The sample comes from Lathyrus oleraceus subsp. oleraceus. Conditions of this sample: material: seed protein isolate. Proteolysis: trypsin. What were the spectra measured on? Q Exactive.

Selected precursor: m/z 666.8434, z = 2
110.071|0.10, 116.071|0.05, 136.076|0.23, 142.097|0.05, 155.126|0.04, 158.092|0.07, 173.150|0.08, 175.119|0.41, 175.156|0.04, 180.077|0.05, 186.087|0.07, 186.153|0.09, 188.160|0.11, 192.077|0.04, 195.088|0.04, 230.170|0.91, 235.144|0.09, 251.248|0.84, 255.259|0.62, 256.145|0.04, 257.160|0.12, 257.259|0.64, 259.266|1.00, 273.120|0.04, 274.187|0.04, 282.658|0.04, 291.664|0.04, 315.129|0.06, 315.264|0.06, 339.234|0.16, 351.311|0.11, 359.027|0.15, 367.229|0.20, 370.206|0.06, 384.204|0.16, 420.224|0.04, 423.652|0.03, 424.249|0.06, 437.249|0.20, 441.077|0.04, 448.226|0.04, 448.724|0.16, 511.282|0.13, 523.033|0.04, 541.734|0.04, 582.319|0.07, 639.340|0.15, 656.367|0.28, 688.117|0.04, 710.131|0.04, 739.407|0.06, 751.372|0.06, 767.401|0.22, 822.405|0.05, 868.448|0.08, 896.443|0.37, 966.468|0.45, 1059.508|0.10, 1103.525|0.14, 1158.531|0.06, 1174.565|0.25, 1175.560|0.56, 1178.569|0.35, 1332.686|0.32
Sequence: [TMT6plex]-HGSAGQEYVR (probable, 90%)
Precursor mass error: -4.7 ppm | Bond coverage: 9 of 9 | Source protein: Dehydrin 2 (Dhn2, O04117)
Peak labels: y1+ 175.119 | y2+ 274.187 | y3+ 437.249 | y6+ 751.372 | y7+ 822.405 | y9+ 966.468 | b1+ 367.229 | b2+ 424.249 | b3+ 511.282 | b4+ 582.319 | b5+ 639.340 | b6+ 767.401 | b6++ 384.204 | b7+ 896.443 | b7++ 448.724 | b8+ 1059.508 | y1-NH3+ 158.092 | y2-NH3+ 257.160 | y3-NH3+ 420.224 | a1+ 339.234 | a6+ 739.407 | a7+ 868.448 | prec+ 1332.686 | internal GSAG 273.120 | internal GQE 315.129 | imm H 110.071 | imm Y 136.076 | tag ion 230.170